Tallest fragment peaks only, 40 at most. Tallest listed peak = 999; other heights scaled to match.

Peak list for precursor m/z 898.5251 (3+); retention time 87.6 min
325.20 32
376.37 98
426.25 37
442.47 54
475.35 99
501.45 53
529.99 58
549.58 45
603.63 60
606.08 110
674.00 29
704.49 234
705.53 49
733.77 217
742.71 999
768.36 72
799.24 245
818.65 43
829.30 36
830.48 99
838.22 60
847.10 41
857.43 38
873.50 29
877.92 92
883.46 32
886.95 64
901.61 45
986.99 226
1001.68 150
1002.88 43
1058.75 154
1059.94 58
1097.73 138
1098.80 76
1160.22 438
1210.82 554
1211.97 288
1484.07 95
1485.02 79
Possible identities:
* (+229.16)-GSLGQGTAPVLPGK(+42.01)TGPTVTQVK(+229.16) 0.99
Mods: a TMT 6/10/11-plex tag on the N-terminus, acetylation on K14 and a TMT 6/10/11-plex tag on K23 | Molecular formula: C114[13C]8H207N29[15N]2O36 | Share of listed intensity explained: 82% | Bond coverage: 10 of 22 | Source protein: Treacle protein (TCOF1, Q13428) | Protein positions: 733-755 | Species: Homo sapiens | Neutral mass: 2692.553 Da | Order not fixed by the main ion series: G1-T7, P9-V10, P12-T15, P17-V19
Ion assignments: y1 at 376.37, y2 at 475.35, y7(2+) at 501.45, y8(2+) at 529.99, y3 at 603.63, b11(2+) at 606.08, b13-H2O(2+) at 674.00, y4 at 704.49, y4+i at 705.53, y12-H2O(2+) at 733.77, y12(2+) at 742.71, y13(2+) at 799.24, b15(2+) at 818.65, b7 at 830.48, b16-H2O(2+) at 838.22, b16(2+) at 847.10, a8 at 873.50, b8 at 901.61, b19-H2O(2+) or b19-NH3(2+) at 986.99, y7 at 1001.68, y7+i at 1002.88, y8 at 1058.75, y8+i at 1059.94, b10 at 1097.73, b10+i at 1098.80, b11 at 1210.82, b11+i at 1211.97, y12 at 1484.07, y12+i at 1485.02

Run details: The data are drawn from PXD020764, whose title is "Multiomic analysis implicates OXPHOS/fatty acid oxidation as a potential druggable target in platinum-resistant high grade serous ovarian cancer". Origin (species): Homo sapiens. Experimental condition: material: cells; health: high grade serous ovarian cancer; extract: acetyl-lysine peptide enrichment (acetylome); multiplexed conditions: cell line pairs (platinum-sensitive and resistant), carboplatin 8 h, 24 h or vehicle, plus bridge channel. Peptides were generated by digestion with trypsin. MS/MS on Orbitrap Fusion, fragmentation by CID. MS2 resolution: low (0.5 m/z tolerance).